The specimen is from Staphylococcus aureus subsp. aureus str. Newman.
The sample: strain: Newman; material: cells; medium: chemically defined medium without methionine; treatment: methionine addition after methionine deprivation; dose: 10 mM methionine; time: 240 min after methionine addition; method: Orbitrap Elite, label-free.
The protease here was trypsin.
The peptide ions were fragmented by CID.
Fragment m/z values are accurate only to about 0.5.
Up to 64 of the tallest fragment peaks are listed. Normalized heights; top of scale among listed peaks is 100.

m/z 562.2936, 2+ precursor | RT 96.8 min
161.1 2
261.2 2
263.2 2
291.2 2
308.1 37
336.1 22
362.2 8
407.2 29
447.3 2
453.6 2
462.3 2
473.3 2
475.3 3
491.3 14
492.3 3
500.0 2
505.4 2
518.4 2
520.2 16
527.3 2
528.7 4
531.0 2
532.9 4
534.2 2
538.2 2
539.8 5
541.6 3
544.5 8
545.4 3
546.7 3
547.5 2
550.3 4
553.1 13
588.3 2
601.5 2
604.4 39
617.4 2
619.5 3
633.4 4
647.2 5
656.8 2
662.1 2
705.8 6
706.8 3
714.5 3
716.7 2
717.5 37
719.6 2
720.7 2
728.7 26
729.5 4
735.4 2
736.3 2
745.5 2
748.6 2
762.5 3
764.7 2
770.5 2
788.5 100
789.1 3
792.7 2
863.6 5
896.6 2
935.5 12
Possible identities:
- (cam)-MFAIIETGGK	likely
- M(cam)FAIIETGGK	unlikely
The doubt is over which residue is modified.
Source protein: Large ribosomal subunit protein bL21 (rplU, A6QHI9) | Observed mass: 1122.573 Da
Explained peaks for the first candidate: y8+ at 788.5; y6+ at 604.4; y7+ at 717.5; a2+ at 308.1; b3+ at 407.2; b2+ at 336.1; b4+ at 520.2; y5+ at 491.3; parent-H2O++ at 553.1; y9+ at 935.5; y4+ at 362.2; b7+ at 863.6; b5+ at 633.4; b6+ at 762.5; a1+ at 161.1; y3+ at 261.2